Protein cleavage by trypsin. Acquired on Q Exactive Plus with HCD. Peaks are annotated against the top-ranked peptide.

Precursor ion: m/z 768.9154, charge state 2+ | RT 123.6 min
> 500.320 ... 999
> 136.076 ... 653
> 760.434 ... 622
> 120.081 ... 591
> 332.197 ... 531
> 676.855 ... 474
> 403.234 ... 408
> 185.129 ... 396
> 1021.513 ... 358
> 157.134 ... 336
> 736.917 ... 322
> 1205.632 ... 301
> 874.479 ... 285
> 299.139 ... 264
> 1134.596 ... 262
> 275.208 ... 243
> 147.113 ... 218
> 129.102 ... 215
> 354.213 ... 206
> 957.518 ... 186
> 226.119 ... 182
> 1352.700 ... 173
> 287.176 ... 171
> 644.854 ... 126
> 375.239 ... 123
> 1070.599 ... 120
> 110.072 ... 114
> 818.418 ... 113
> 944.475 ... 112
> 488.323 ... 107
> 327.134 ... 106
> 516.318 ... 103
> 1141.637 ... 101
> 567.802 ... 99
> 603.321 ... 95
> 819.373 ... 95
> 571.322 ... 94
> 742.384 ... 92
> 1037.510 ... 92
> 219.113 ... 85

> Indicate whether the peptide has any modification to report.
Yes, specifically oxidation on M6.

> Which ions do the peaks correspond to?
120.081,Imm-F
129.102,y1-H2O
136.076,Imm-Y
147.113,y1
157.134,a2
185.129,b2
219.113,internal FA
226.119,internal PQ
275.208,y2
332.197,b3
354.213,internal PQK
375.239,a4
403.234,b4
488.323,a5
500.320,y4
516.318,b5
567.802,y9^2+
571.322,y10-CH4SO^2+
603.321,y10^2+
644.854,y11-CH4SO^2+
676.855,y11^2+
736.917,prec-CH4SO^2+
760.434,y6
874.479,y7
957.518,y8-CH4SO
1021.513,y8
1037.510,b9
1070.599,y9-CH4SO
1134.596,y9
1141.637,y10-CH4SO
1205.632,y10
1352.700,y11

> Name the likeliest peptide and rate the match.
  ALFALM[+15.9949]NPYPQKK (confidence 99%)

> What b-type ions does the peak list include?
b2, b3, b4, b5 and b9.

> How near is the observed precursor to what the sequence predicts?
The error is -0.5 ppm relative to the theoretical m/z of 768.9158.

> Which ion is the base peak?
Peak m/z 500.320 -> y4: the last 4 residues (PQKK), charge 1+.

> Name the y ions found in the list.
y1, y2, y4, y6, y7, y8, y9, y10 and y11.